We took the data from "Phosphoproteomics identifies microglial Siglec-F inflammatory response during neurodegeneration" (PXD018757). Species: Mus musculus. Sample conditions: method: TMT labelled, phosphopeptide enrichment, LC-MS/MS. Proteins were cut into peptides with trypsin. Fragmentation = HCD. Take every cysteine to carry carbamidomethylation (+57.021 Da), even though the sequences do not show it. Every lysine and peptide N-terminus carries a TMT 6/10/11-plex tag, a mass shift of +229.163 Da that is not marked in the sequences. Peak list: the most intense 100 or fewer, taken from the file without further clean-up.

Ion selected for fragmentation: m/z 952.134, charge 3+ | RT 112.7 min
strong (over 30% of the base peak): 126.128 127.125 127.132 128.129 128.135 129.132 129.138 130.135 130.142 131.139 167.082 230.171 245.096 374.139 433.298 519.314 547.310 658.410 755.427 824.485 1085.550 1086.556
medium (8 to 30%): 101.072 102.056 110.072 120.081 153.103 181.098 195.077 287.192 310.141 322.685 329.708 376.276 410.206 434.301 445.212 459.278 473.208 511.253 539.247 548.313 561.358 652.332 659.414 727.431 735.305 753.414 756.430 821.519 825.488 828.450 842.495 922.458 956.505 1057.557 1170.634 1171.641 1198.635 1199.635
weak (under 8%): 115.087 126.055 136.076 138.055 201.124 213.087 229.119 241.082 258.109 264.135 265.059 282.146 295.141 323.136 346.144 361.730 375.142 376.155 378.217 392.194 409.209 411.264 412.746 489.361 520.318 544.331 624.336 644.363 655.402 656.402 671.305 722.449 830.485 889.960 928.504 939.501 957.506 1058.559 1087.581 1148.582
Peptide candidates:
- GPYPPSQEIPM(ox)EVFDPS(ph)PQGK: confident
Bonds covered: 12 of 20
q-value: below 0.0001
Protein: Voltage-dependent L-type calcium channel subunit beta-1 (Cacnb1, Q8R3Z5)
Position in protein: 10-30
Species: Mus musculus
Precursor neutral mass: 2853.380 Da
Interpreted peaks: 101.072 imm. Q | 102.056 imm. E | 120.081 imm. F | 126.128 tag reporter | 127.125 tag reporter | 127.132 tag reporter | 128.129 tag reporter | 128.135 tag reporter | 129.132 tag reporter | 129.138 tag reporter | 130.135 tag reporter | 130.142 tag reporter | 131.139 tag reporter | 136.076 imm. Y | 201.124 int(EV-CO) | 213.087 int(DP) | 229.119 int(EV) | 230.171 tag ion | 245.096 int(PM(ox)) | 258.109 int(QE) | 264.135 int(PPS-H2O) | 265.059 int(PS(ph)) | 282.146 int(PPS) | 287.192 b1 | 329.708 y4 2+ | 374.139 int(PM(ox)E) | 375.142 int(PM(ox)E) 13C | 376.155 int(M(ox)EV) | 376.276 y1 | 410.206 int(PPSQ) | 412.746 y6-H3PO4 2+ | 433.298 y2 | 434.301 y2 13C | 445.212 int(YPPS) | 473.208 int(PM(ox)EV) | 519.314 a3 | 520.318 a3 13C | 539.247 int(PPSQE) | 544.331 y3-NH3 | 547.310 b3 | 548.313 b3 13C | 561.358 y3 | 644.363 b4 | 652.332 int(PPSQEI) | 658.410 y4 | 659.414 y4 13C | 727.431 y5-H3PO4 | 735.305 int(PM(ox)EVFD) | 824.485 y6-H3PO4 | 825.488 y6-H3PO4 13C | 828.450 b6 | 922.458 y6 | 956.505 b7 | 957.506 b7 13C | 1057.557 a8 | 1058.559 a8 13C | 1085.550 b8 | 1086.556 b8 13C | 1170.634 a9 | 1171.641 a9 13C | 1198.635 b9 | 1199.635 b9 13C